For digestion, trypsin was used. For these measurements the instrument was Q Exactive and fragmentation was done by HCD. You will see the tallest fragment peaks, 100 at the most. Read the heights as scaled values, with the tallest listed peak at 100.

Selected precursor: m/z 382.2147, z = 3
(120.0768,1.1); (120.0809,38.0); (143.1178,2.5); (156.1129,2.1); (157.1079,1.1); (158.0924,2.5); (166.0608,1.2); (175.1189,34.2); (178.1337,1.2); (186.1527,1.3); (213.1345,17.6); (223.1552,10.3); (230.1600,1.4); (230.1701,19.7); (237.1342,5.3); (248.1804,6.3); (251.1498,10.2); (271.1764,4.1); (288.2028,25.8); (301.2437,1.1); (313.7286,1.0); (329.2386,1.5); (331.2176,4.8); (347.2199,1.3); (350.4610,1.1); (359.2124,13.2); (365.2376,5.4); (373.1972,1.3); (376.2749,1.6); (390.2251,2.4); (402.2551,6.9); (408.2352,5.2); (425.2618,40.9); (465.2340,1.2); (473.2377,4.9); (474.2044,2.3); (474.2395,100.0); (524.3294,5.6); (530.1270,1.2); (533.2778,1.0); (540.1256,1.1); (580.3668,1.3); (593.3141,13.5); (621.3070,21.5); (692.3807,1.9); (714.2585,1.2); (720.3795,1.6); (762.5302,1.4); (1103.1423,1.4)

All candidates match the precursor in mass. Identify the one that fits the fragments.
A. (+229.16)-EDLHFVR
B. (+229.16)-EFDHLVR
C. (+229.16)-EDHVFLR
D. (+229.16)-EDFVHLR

D fits best.

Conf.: almost certain, 99%
Interpreted peaks:
imm F 120.08
y1-H2O 157.11
y1-NH3 158.09
y1 175.12
y3^2 213.13
int. HL-CO 223.16
tag ion 230.17
int. VH 237.13
int. HL 251.15
y2-NH3 271.18
y2 288.20
a1 331.22
b1 359.21
y3-NH3 408.24
y3 425.26
b2 474.24
y4 524.33
a3 593.31
b3 621.31
a4 692.38
b4 720.38